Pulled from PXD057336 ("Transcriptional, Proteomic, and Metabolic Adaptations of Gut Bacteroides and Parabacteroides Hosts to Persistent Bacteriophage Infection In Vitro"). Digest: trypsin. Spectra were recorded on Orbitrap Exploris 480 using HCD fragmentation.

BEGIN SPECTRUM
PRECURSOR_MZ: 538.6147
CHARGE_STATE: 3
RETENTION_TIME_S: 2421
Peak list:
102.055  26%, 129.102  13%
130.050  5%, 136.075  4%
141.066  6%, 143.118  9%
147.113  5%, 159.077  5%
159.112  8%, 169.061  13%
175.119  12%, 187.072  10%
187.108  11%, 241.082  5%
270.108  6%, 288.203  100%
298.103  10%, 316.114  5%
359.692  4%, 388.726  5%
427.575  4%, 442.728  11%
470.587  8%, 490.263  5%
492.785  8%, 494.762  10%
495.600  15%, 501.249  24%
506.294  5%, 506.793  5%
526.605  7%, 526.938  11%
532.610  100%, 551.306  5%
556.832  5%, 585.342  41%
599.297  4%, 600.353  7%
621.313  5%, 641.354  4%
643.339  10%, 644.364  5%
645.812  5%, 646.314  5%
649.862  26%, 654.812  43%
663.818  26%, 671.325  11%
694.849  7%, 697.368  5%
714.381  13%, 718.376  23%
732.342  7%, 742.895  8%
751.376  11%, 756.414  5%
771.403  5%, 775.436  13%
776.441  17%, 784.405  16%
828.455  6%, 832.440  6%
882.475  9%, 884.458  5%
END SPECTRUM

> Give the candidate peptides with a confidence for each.
EGEEGKRPQLSDLR (very high)

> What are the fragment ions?
102.055 a(1) | 159.077 a(2) | 169.061 b(2)-18 | 175.119 y(1) | 187.072 b(2) | 288.203 y(2) | 298.103 b(3)-18 | 316.114 b(3) | 490.263 y(4) | 492.785 y(8)(2+) | 495.600 y(13)(3+) | 532.610 parent-18(3+) | 556.832 y(9)(2+) | 585.342 y(10)(2+) | 641.354 y(11)-17(2+) | 649.862 y(11)(2+) | 654.812 b(12)-18(2+) | 663.818 b(12)(2+) | 714.381 y(12)(2+) | 742.895 y(13)(2+) | 828.455 y(7)